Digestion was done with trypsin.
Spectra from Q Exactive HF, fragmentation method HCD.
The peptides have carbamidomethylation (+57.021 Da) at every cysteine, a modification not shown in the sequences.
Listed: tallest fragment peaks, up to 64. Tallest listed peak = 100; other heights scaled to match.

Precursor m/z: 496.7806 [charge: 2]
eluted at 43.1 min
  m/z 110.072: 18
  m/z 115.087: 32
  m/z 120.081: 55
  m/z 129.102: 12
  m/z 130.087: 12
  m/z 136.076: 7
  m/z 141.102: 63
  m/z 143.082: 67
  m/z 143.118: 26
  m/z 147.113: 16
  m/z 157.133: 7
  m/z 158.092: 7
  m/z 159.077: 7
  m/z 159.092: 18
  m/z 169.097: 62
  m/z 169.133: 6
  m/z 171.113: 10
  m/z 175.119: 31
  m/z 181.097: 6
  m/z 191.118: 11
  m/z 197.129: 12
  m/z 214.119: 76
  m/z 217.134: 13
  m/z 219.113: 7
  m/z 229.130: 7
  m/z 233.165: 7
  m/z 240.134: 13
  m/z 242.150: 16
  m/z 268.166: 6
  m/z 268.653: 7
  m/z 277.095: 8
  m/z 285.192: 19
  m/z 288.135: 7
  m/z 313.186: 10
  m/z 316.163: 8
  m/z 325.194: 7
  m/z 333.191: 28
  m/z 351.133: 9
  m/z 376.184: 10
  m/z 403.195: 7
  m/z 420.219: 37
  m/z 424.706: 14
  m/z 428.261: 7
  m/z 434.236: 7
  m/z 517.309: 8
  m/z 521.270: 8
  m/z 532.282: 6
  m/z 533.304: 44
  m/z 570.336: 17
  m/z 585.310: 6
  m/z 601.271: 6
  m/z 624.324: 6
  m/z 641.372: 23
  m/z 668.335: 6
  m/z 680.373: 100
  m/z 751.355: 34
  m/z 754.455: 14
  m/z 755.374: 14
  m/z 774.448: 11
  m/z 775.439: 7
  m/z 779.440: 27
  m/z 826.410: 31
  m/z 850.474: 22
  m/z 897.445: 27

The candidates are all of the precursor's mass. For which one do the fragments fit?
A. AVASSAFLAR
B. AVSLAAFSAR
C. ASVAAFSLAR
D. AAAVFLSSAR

Result: D, AAAVFLSSAR. The b and y ion matches total 3 for A, 3 for B, 2 for C and 10 for D.

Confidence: 0.99
Ion assignments:
  680.373 y6
  214.119 b3
  143.082 b2
  120.081 Imm-F
  533.304 y5
  420.219 y4
  115.087 a2
  175.119 y1
  333.191 y3
  779.440 y7
  143.118 internal AV-CO
  850.474 y8
  285.192 a4
  242.150 internal AAV
  313.186 b4
  171.113 internal AV
  316.163 y3-NH3
  158.092 y1-NH3
  229.130 y2-NH3
  403.195 y4-NH3
  159.077 internal SA